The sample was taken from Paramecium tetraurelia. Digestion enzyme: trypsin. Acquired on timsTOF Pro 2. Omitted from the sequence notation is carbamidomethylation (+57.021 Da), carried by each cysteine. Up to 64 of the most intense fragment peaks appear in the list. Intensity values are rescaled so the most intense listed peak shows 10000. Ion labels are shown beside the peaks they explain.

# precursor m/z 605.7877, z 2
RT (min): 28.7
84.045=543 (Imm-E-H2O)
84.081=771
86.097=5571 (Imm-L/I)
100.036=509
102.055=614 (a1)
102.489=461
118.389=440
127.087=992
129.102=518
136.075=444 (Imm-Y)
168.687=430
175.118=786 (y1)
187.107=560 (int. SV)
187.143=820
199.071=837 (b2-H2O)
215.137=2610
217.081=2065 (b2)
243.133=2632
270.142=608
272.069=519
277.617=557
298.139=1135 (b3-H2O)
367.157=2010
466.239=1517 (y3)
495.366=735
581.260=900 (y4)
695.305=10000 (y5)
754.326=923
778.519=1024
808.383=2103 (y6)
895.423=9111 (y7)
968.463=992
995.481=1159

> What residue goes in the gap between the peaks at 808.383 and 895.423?
The match is serine (S): gap 87.040, residue mass 87.032.

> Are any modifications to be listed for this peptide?
Nope.

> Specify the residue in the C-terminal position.
Arginine (R)

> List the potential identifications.
ESVSINDQYR (secure, 99%)

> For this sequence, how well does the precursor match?
The error is -1.4 ppm relative to the theoretical m/z of 605.7886.

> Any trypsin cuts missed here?
Missed sites: 0.